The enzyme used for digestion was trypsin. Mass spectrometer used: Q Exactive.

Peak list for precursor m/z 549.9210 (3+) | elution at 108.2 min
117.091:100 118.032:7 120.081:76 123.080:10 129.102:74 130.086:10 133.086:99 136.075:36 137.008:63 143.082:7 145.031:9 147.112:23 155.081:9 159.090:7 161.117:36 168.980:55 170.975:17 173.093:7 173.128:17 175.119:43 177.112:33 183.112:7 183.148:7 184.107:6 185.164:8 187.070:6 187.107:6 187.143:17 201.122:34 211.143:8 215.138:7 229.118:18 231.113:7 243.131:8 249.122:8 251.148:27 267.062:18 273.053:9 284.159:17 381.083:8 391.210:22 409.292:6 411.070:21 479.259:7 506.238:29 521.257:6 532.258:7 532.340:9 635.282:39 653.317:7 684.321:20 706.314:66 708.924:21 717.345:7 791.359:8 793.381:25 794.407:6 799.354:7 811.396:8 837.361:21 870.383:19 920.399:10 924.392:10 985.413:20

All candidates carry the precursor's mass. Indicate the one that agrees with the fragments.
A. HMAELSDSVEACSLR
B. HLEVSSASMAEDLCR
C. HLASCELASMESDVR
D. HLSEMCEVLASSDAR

Answer: B
Totals of matched b and y ions: 1 for A, 11 for B, 2 for C and 2 for D.

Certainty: secure, 99%
Peak labels: y1 (175.119), b2 (251.148), y3 (391.210), b4 (479.259), y4 (506.238), y5 (635.282), b6 (653.317), y6 (706.314), b8-H2O (793.381), b8 (811.396), y7 (837.361), y8 (924.392)